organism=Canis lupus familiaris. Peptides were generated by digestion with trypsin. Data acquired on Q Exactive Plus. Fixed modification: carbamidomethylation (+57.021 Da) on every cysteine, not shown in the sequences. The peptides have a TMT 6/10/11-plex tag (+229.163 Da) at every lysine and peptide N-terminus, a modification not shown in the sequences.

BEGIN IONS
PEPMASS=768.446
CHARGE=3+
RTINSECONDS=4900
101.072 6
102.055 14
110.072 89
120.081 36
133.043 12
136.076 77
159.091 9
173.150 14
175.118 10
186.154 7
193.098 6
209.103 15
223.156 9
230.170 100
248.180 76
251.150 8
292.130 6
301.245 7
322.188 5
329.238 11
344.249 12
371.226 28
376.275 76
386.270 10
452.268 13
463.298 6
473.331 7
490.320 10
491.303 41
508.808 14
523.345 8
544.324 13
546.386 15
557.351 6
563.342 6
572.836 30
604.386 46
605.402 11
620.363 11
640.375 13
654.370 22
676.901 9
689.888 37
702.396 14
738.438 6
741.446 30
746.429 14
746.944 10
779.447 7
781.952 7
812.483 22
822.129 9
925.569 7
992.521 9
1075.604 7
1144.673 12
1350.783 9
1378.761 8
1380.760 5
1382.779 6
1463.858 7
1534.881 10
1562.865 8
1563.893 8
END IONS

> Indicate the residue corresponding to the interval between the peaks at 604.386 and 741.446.
The gap amounts to 137.060; the matching residue is histidine (H) at residue mass 137.059.

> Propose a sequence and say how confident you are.
RPYSVAIAGYALAHLDK (confidence 99%)

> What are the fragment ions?
230.170 tag ion, 110.072 H immonium, 136.076 Y immonium, 376.275 y1, 604.386 y3, 491.303 y2, 689.888 b11(2+), 741.446 y4, 572.836 b9(2+), 371.226 y4(2+), 654.370 b10(2+), 812.483 y5, 209.103 int. AH, 746.429 b12(2+), 508.808 b7(2+), 544.324 b8(2+), 452.268 b6(2+), 1144.673 b9, 386.270 b1, 223.156 int. HL-CO, 251.150 int. HL, 1378.761 b11, 925.569 y6, 781.952 b13(2+), 292.130 int. AGY, 322.188 int. LAH

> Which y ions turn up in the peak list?
y1, y2, y3, y4, y5 and y6.